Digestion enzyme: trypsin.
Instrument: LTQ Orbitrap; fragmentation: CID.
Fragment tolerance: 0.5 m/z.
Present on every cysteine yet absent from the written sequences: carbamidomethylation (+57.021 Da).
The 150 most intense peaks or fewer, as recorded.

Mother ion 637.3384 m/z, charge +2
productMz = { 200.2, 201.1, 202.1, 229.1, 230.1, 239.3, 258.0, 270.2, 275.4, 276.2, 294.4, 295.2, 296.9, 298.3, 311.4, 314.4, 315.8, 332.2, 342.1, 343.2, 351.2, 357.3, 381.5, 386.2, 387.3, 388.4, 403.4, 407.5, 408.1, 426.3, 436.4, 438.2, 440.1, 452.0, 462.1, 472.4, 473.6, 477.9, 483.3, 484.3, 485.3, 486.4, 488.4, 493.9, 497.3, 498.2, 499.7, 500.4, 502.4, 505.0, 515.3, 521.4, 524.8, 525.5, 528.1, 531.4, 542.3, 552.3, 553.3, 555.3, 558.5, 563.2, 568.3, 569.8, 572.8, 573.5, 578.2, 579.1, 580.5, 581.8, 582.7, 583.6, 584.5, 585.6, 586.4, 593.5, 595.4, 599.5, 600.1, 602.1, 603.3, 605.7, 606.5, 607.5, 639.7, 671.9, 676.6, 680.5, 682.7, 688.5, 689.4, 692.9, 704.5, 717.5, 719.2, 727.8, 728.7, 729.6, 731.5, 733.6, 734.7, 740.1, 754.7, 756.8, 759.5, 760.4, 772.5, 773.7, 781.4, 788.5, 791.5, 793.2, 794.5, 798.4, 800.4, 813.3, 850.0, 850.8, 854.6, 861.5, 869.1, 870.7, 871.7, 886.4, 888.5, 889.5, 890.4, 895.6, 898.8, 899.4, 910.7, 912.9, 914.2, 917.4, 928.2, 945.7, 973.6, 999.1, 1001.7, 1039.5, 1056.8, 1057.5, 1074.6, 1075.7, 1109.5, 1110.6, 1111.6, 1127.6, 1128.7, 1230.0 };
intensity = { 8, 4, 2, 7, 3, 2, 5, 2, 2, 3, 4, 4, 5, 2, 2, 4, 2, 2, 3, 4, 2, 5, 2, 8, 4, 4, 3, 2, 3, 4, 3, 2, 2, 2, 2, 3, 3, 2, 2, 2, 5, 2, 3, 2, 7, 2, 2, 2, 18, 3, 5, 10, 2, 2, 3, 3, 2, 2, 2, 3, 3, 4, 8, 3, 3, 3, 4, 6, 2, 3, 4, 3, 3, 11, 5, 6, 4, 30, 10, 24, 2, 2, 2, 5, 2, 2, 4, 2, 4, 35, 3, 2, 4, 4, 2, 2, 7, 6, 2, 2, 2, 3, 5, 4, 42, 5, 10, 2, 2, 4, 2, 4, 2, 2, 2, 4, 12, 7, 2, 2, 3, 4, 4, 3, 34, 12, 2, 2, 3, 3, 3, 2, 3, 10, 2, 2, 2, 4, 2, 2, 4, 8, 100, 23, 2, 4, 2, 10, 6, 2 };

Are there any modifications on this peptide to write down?
No, none.

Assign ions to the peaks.
- y3 +LQK, 388.4
- y4 +N, 502.4
- y5 +W, 688.5
- y6 +A, 759.5
- y7 +E, 888.5
- y8 +W, 1074.6
- y9++ +K, 602.1
- b2 +AK, 200.2
- b3 +W, 386.2
- b4 +E, 515.3
- b6 +AW, 772.5
- b9 +NLQ, 1127.6
- y4-H2O, 484.3
- b4-H2O, 497.3
- b5-H2O, 568.3
- b9-NH3, 1110.6
- y5 isotope, 689.4
- y6 isotope, 760.4
- b6 isotope, 773.7
- y7 isotope, 889.5
- y8 isotope, 1075.7
- b9-NH3 isotope, 1111.6
- b9 isotope, 1128.7

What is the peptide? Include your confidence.
1. AKWEAWNLQK	99%

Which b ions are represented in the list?
b2, b3, b4, b6 and b9.

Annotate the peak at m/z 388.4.
That peak, m/z 388.4, is y3: the last 3 residues (LQK), charge 1+.

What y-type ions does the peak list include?
y3, y4, y5, y6, y7, y8 and y9.

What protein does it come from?
Acyl-CoA-binding domain-containing protein 7 (ACBD7, Q3SZF0), residues 55 to 64.